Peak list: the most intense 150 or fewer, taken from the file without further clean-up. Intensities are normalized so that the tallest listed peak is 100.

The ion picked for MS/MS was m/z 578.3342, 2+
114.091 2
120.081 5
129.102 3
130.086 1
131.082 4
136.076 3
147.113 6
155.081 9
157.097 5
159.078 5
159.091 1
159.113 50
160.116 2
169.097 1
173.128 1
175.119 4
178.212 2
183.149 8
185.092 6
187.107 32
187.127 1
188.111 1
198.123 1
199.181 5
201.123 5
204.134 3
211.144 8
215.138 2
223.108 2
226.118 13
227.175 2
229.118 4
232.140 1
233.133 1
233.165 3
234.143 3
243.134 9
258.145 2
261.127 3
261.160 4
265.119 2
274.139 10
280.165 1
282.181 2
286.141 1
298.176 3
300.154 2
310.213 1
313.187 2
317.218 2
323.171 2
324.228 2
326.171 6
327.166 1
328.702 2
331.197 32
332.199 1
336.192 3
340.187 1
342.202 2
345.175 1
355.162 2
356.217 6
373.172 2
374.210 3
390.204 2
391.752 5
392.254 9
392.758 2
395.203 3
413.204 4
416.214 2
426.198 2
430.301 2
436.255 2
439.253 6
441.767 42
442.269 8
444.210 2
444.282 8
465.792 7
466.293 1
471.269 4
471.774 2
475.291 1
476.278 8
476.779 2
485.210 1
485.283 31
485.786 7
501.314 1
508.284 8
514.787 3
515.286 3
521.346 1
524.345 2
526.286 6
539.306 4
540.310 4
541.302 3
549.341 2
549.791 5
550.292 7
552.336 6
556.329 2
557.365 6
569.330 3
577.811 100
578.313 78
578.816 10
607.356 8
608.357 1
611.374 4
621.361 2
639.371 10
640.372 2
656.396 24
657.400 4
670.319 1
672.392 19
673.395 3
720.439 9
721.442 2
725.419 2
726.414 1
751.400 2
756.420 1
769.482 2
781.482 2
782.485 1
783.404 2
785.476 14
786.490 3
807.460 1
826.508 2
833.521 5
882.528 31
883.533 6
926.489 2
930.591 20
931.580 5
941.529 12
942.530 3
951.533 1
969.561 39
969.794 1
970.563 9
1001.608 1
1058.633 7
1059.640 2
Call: SVSPLDLLPSK (confidence 0.99)
PTMs: none
Mass error: -0.7 ppm
Backbone bonds with an ion: 9 of 10
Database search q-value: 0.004
Residues whose order the peaks leave open: S1-V2
Annotation: 147.11 -> y1 +K, 234.14 -> y2 +S, 331.20 -> y3 +P, 444.28 -> y4 +L, 557.37 -> y5 +L, 672.39 -> y6 +D, 785.48 -> y7 +L, 882.53 -> y8 +P, 441.77 -> y8 2+, 969.56 -> y9 +S, 485.28 -> y9 2+, 187.11 -> b2 +SV, 274.14 -> b3 +S, 129.10 -> y1-H2O, 130.09 -> y1-NH3, 313.19 -> y3-H2O, 476.28 -> y9-H2O 2+, 169.10 -> b2-H2O, 807.46 -> b8-H2O, 159.11 -> a2, 569.33 -> precursor-H2O 2+, 157.10 -> int(SP-CO), 183.15 -> int(PL-CO), 185.09 -> int(SP), 199.18 -> int(LL-CO), 201.12 -> int(LD-CO), 211.14 -> int(PL), 227.18 -> int(LL), 229.12 -> int(LD), 280.17 -> int(SPL-H2O), 298.18 -> int(SPL), 324.23 -> int(LLP), 326.17 -> int(PLD), 342.20 -> int(LDL), 413.20 -> int(SPLD), 439.25 -> int(PLDL), 552.34 -> int(PLDLL), 160.12 -> a2 13C, 188.11 -> b2 13C, 332.20 -> y3 13C, 442.27 -> y8 2+ 13C, 476.78 -> y9-H2O 2+ 13C, 485.79 -> y9 2+ 13C, 673.40 -> y6 13C, 786.49 -> y7 13C, 883.53 -> y8 13C, 970.56 -> y9 13C

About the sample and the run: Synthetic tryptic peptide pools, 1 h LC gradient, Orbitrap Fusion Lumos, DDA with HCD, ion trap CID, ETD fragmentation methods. Conditions of this sample: run type: standard; material: synthetic tryptic peptide pool. Fragmentation was done with HCD. Sample: chemically synthesised peptides.